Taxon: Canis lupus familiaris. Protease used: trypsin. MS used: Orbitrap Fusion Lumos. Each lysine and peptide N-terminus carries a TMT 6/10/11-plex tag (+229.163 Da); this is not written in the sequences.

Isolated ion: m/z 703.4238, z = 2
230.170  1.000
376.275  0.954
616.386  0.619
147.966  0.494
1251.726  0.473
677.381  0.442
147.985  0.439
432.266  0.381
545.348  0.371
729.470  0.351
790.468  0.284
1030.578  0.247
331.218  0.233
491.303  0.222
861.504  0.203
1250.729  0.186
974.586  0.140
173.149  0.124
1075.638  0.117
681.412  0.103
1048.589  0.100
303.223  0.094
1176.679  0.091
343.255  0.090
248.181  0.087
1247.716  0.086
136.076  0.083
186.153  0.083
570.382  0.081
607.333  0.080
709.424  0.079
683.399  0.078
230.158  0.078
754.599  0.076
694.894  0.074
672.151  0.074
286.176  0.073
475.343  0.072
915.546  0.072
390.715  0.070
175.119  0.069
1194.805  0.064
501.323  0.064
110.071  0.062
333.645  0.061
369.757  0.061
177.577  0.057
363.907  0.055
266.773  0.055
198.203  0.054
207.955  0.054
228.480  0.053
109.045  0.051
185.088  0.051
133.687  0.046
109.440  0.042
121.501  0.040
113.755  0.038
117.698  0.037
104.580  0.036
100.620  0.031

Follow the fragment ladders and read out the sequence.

Precursor m/z 703.4238 at 2+ works out to 1404.833 Da neutral mass.

y-ion series, C-terminus onward, starting at 19.018 (water plus a proton):
y1 376.275: +357.257 = K(+229.16)
y2 491.303: +115.028 = D
y3 677.381: +186.078 = W
y4 790.468: +113.087 = L/I
y5 861.504: +71.036 = A
y6 974.586: +113.082 = L/I
y7 1075.638: +101.052 = T
Mass difference, last y ion to MH+: 330.20 = T with the terminal +229.16

The b ladder begins at 1.007 (a proton) and is read from the N-terminus:
b1 331.218: +330.211 = T with the terminal +229.16
b2 432.266: +101.048 = T
b3 545.348: +113.082 = L/I
b4 616.386: +71.038 = A
b5 729.470: +113.084 = L/I
b6 915.546: +186.076 = W
b7 1030.578: +115.032 = D
Delta (MH+ - H2O - last b): 357.25 = K(+229.16)

The match is TTLALWDK (calculated mass 1404.838 Da). Caveat: nothing in these steps tells L from I.

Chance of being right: 0.99
Marked peaks:
y1 376.275
y2 491.303
y3 677.381
y4 790.468
y5 861.504
y6 974.586
y7 1075.638
b1 331.218
b2 432.266
b3 545.348
b4 616.386
b5 729.470
b6 915.546
b7 1030.578
a1 303.223
internal-TLA 286.176
whole tag 230.170